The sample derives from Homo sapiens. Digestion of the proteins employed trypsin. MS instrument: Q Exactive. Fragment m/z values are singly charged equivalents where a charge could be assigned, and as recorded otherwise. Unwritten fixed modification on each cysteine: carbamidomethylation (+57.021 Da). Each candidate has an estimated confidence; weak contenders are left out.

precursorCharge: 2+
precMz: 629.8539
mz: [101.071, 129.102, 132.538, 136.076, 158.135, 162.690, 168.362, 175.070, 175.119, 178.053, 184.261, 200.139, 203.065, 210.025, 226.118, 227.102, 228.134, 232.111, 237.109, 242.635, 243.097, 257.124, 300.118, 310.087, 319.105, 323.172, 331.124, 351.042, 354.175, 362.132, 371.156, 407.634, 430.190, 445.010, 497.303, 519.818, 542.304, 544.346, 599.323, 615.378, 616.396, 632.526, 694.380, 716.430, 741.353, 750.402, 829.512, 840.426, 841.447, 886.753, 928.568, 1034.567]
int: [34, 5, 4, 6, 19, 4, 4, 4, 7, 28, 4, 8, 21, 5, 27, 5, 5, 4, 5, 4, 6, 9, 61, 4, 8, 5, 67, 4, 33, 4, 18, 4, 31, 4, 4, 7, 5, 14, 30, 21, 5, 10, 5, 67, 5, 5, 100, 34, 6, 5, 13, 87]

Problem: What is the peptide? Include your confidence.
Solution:
  SDQVITAINGIK (99%)

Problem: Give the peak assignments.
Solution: 544.346 = y5, 615.378 = y6, 716.430 = y7, 829.512 = y8, 928.568 = y9, 203.065 = b2, 331.124 = b3, 430.190 = b4, 129.102 = y1-H2O, 519.818 = y10-H2O++, 175.070 = a2, 101.071 = Q immonium